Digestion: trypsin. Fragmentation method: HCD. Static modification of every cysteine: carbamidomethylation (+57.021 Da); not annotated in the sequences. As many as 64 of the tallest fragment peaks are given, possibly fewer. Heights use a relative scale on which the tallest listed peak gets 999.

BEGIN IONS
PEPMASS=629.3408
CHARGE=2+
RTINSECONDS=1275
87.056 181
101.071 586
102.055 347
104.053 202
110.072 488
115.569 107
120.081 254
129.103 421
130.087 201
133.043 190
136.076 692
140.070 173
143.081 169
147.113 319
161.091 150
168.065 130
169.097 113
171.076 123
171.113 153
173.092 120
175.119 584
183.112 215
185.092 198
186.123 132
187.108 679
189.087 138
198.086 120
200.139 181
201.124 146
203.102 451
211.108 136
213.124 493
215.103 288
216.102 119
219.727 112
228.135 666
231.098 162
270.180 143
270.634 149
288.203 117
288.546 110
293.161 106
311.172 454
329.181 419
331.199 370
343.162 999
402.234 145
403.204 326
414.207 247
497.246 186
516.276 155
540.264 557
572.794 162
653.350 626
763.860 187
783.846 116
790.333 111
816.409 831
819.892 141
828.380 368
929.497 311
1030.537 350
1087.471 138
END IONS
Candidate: LNTLYLHNNR, almost certain, 99%
Chemical formula: C55H88N18O16
Error: +3.6 ppm
Explained intensity: 39%
Cleavages seen: 8 of 9
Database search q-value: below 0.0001
Observed mass: 1256.667 Da
Order not fixed by the main ion series: none
Fragment assignments: 816.409: y6; 136.076: Imm-Y; 228.135: b2; 653.350: y5; 175.119: y1; 540.264: y4; 110.072: Imm-H; 311.172: b3-H2O; 329.181: b3; 1030.537: y8; 403.204: y3; 929.497: y7; 87.056: Imm-N; 200.139: a2; 572.794: y9²⁺; 211.108: b2-NH3